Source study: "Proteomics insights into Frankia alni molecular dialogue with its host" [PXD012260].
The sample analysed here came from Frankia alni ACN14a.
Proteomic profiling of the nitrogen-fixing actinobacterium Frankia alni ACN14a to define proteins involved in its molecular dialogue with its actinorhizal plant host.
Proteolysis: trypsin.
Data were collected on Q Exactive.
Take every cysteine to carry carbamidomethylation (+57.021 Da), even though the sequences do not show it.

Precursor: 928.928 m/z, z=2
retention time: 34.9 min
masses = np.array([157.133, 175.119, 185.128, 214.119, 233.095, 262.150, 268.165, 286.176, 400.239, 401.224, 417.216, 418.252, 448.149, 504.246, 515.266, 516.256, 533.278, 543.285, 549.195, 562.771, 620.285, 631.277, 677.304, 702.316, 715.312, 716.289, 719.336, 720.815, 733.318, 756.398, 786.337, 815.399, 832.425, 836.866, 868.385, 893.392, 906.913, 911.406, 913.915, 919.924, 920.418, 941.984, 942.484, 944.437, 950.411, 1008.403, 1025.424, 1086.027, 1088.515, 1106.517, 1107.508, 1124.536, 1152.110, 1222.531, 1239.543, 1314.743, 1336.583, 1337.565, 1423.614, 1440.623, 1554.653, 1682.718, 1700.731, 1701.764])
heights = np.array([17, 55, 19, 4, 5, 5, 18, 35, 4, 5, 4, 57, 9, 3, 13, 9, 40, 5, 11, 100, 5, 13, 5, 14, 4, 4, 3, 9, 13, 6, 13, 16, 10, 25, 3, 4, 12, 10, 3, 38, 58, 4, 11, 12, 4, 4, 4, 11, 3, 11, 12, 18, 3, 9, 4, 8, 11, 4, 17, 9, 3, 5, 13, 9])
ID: ALTMSNDYELADDSRR, 99%
Modified residues: none
Elemental formula: C75H121N23O30S
Intensity explained: 85%
Bonds covered: 11 of 15
Protein's organism: Frankia alni
Explained peaks: 175.119 = y1, 418.252 = y3, 533.278 = y4, 719.336 = y6, 832.425 = y7, 1124.536 = y9, 562.771 = y9^2+, 1239.543 = y10, 620.285 = y10^2+, 677.304 = y11^2+, 1440.623 = y12, 720.815 = y12^2+, 786.337 = y13^2+, 836.866 = y14^2+, 185.128 = b2, 286.176 = b3, 417.216 = b4, 504.246 = b5, 733.318 = b7, 1025.424 = b9, 1682.718 = b15, 400.239 = y3-H2O, 401.224 = y3-NH3, 515.266 = y4-H2O, 516.256 = y4-NH3, 631.277 = y5-NH3, 702.316 = y6-NH3, 815.399 = y7-NH3, 944.437 = y8-NH3, 1106.517 = y9-H2O, 1107.508 = y9-NH3, 1222.531 = y10-NH3, 1336.583 = y11-NH3, 1423.614 = y12-NH3, 1554.653 = y13-NH3, 268.165 = b3-H2O, 715.312 = b7-H2O, 716.289 = b7-NH3, 1008.403 = b9-NH3, 157.133 = a2, 919.924 = precursor-H2O^2+, 920.418 = precursor-NH3^2+, 233.095 = internal TM, 448.149 = internal MSND